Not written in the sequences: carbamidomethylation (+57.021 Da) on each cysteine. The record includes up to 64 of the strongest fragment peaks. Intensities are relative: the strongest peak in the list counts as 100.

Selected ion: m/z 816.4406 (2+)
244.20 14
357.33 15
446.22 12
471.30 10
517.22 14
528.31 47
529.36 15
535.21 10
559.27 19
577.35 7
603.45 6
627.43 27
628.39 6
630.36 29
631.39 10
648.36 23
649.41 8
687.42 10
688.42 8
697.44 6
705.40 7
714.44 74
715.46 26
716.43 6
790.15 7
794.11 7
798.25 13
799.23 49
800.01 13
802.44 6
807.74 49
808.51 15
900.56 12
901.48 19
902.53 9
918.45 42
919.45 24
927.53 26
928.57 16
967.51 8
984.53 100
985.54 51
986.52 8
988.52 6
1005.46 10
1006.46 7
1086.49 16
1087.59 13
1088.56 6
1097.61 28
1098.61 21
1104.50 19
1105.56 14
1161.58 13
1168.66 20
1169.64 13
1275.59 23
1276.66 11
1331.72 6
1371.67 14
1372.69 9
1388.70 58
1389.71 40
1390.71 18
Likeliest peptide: AAASYALGNVSVGNLPK (0.99)
PTMs: none; Elemental formula: C72H118N20O23; Mass error: -0.7 ppm; Explained intensity: 84%; Cleavages seen: 11 of 16; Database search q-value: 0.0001; Measured neutral mass: 1630.867 Da
Assignments: 984.53 = y(10), 714.44 = y(7), 1388.70 = b(15), 985.54 = y(10) M+1, 807.74 = precursor-H2O 2+, 528.31 = y(5), 918.45 = b(10), 1389.71 = b(15) M+1, 630.36 = b(7)-H2O, 1097.61 = y(11), 627.43 = y(6), 927.53 = y(9), 715.46 = y(7) M+1, 919.45 = b(10) M+1, 1275.59 = b(14), 648.36 = b(7), 1098.61 = y(11) M+1, 1168.66 = y(12), 901.48 = b(10)-NH3, 1104.50 = b(12), 1086.49 = b(12)-H2O, 928.57 = y(9) M+1, 529.36 = y(5) M+1, 357.33 = y(3), 517.22 = b(6)-H2O, 1105.56 = b(12) M+1, 1371.67 = b(15)-NH3, 244.20 = y(2), 1087.59 = b(12)-H2O M+1, 1169.64 = y(12) M+1, 1161.58 = b(13), 446.22 = b(5)-H2O, 1276.66 = b(14) M+1, 471.30 = y(4), 1005.46 = b(11), 631.39 = b(7)-H2O M+1, 687.42 = b(8)-H2O, 535.21 = b(6), 1372.69 = b(15)-NH3 M+1, 902.53 = b(10)-NH3 M+1, 649.41 = b(7) M+1, 967.51 = y(10)-NH3, 1006.46 = b(11) M+1, 705.40 = b(8), 1331.72 = y(13), 628.39 = y(6) M+1, 988.52 = b(11)-NH3, 697.44 = y(7)-NH3, 802.44 = b(9)-NH3

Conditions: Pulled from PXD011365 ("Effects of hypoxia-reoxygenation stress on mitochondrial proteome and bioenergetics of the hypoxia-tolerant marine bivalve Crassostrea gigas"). Biological source: Magallana gigas. Experimental condition: material: gill mitochondria; extract: phosphoprotein-enriched mitochondrial proteins. Proteins were digested with trypsin. Low-resolution MS/MS; allow 0.5 m/z on fragment masses.